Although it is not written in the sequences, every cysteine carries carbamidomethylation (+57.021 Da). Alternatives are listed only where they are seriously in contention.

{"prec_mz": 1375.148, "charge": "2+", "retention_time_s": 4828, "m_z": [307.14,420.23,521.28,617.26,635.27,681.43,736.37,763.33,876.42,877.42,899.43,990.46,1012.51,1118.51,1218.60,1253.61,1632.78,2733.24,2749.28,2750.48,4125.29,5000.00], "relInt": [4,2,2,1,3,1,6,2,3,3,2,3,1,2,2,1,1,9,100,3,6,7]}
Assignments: [(307.14, "y2"), (420.23, "y3"), (521.28, "y4"), (736.37, "y6"), (899.43, "y7"), (1012.51, "y8"), (635.27, "b6"), (763.33, "b7"), (876.42, "b8"), (990.46, "b9"), (1118.51, "b10"), (617.26, "b6-H2O"), (2749.28, "prec"), (877.42, "b8 M+1")]
Interpretation: DEATFAQINQAYQQELYNTTICK
Confidence: 99%
Not ruled out: -
PTMs: only the fixed ones | Elemental formula: C119H181N31O42S | Calculated mass: 2748.2701 Da | Cleavages seen: 11 of 22 | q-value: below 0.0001 | Order not shown by the fragments: D1-A6, A11-E15, N18-T19, C22-K23

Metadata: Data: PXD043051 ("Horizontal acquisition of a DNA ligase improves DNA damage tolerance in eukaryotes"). The sample comes from Adineta vaga. Recorded for this sample: material: whole animal soluble protein extract. The proteins were cleaved with trypsin. The experiment used timsTOF Pro as its mass spectrometer.